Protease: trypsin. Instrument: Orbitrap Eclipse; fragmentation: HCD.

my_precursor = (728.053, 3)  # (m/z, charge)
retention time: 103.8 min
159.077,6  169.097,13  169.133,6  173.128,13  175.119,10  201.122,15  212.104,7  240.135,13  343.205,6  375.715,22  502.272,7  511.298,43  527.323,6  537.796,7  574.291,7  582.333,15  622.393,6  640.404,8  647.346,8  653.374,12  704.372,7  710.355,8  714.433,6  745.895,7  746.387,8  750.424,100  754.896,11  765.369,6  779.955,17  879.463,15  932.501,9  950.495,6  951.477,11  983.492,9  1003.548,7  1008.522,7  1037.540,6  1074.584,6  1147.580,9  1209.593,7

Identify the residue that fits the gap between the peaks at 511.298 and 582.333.
The gap amounts to 71.035; the matching residue is alanine (A) at residue mass 71.037.

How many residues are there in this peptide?
23 amino acid residues.

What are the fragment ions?
159.077 = internal-AS; 169.097 = internal-PA; 175.119 = y1; 240.135 = b3-H2O; 343.205 = y3; 375.715 = y8(2+); 511.298 = y5; 582.333 = y6; 622.393 = b7-H2O; 640.404 = b7; 653.374 = y7; 750.424 = y8; 879.463 = y9; 932.501 = b9; 950.495 = y10; 1003.548 = b10; 1037.540 = y11; 1074.584 = b11

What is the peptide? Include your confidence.
1. IGSVLAVYEAAASAEPAAPAPAR | 99%

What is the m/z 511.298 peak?
Peak at m/z 511.298, assigned y5: the last 5 residues (PAPAR), charge 1+.

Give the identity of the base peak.
m/z 750.424 is assigned as y8, that is, the last 8 residues (PAAPAPAR), charge 1+.